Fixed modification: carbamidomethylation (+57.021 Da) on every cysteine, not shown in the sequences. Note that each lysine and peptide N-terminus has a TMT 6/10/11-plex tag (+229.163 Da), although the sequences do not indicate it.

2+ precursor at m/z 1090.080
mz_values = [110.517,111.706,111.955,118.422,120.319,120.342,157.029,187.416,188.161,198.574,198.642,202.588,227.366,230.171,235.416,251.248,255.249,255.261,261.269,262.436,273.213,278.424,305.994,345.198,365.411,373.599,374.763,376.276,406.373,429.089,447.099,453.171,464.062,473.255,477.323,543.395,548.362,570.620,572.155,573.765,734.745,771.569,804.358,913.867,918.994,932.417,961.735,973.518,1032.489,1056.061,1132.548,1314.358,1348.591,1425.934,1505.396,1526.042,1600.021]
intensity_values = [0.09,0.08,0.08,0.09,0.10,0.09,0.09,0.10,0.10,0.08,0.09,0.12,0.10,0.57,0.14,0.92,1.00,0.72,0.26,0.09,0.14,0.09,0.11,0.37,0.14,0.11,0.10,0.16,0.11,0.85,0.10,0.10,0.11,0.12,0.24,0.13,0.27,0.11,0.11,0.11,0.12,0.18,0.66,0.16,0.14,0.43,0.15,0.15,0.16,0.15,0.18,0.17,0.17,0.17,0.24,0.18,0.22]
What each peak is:
| m/z | ion |
|---|---|
| 804.358 | b5 |
| 230.171 | cleaved tag |
| 932.417 | b6 |
| 345.198 | b1 |
| 548.362 | y3 |
| 477.323 | y2 |
| 376.276 | y1 |
| 473.255 | b2 |
Candidate peptides:
* DQTDDQVTIDSALATK	almost certain, 99%
Elemental formula: C86[13C]8H157N21[15N]2O35 | Share of listed intensity explained: 23% | Cleavages seen: 7 of 15 | Neutral mass: 2178.145 Da

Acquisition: Sample species: Cyprinodon variegatus. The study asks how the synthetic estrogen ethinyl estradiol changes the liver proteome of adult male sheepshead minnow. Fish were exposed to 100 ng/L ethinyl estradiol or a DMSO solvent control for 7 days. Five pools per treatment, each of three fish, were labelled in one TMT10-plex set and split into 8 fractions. Experimental condition: run type: fraction series; material: liver; sex: male; TMT mix: 5 ethinyl estradiol 100 ng/L pools and 5 solvent control (DMSO) pools; time: 7 days exposure. Digestion protease: trypsin. Measured on LTQ Orbitrap Elite.